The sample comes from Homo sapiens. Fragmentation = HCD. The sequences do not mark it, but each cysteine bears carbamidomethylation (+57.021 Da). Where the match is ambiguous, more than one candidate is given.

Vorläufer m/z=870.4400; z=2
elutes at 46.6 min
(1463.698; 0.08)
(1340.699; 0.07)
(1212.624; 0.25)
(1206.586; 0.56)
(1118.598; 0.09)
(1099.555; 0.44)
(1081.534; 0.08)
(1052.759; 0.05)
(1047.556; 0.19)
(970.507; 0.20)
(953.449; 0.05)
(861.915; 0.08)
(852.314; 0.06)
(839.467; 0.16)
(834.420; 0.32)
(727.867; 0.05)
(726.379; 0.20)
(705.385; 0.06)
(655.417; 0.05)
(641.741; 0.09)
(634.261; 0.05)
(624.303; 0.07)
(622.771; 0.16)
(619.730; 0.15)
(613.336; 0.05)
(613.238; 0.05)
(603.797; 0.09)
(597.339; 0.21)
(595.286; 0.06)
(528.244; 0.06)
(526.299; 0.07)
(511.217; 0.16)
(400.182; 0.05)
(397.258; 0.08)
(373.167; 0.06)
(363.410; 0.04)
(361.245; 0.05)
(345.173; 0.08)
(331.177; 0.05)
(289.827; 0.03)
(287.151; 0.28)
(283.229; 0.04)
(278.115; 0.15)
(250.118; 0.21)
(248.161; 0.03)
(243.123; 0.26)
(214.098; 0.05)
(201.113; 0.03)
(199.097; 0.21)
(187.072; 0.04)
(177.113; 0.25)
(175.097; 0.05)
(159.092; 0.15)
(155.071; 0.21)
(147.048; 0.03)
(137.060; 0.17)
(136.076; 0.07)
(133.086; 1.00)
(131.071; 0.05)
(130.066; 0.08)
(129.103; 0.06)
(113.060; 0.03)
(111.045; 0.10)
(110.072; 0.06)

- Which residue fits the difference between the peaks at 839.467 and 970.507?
  Gap of 131.040 observed, consistent with residue mass 131.040 for methionine (M).

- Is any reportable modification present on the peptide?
  No reportable modification.

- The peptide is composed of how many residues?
  15 residues long.

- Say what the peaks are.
  1099.555 (y9) | 1212.624 (y10) | 597.339 (y5) | 726.379 (y6) | 970.507 (y8) | 839.467 (y7) | 511.217 (b5-NH3) | 861.915 (precursor-NH3^2) | 1081.534 (y9-H2O) | 397.258 (y3) | 526.299 (y4) | 624.303 (b6-NH3) | 1340.699 (y11) | 110.072 (H immonium) | 528.244 (b5) | 129.103 (a2) | 400.182 (b4) | 727.867 (y12^2)

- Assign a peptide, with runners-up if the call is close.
  VGENQIEMLEAEHLK (confidence 0.99)

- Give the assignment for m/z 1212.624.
  Identity of m/z 1212.624: y10 - the last 10 residues (IEMLEAEHLK), charge 1+.